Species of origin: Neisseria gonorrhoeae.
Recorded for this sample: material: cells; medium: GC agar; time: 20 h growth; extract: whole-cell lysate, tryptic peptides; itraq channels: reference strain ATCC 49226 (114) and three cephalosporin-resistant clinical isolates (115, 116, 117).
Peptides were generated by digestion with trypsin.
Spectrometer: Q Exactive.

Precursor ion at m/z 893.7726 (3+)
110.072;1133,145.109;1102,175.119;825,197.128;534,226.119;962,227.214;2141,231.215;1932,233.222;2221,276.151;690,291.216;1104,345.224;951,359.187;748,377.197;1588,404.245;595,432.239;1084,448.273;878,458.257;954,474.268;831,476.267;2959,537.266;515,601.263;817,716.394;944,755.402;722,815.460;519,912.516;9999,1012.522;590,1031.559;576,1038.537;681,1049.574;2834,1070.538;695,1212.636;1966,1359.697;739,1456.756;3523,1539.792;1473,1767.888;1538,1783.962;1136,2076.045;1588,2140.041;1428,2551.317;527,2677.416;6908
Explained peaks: y1 175.119, y3 345.224, y4 474.268, y6 716.394, y7 815.460, y8 912.516, y9 1049.574, y10 1212.636, y11 1359.697, y12 1456.756, b1 276.151, b2 377.197, b3 476.267, y9-H2O 1031.559, y13-CH4SO 1539.792, y18-CH4SO 2140.041, b2-H2O 359.187, b3-H2O 458.257, b8-CH4SO 1012.522, a3 448.273, internal-VP 197.128, internal-PQ 226.119, internal-PQM[+15.9949]LD 601.263, immonium H 110.072, cleaved tag 145.109
Leading candidate: [+144.1021]-MTVPQM[+15.9949]LDM[+15.9949]PFYHPVIEEGLR - 99%
Theoretical neutral mass: 2678.3028 Da
Precursor error: -2.6 ppm
Matched intensity: 63%
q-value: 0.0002
Order not fixed by the main ion series: P4-M9, I16-E17, G19-L20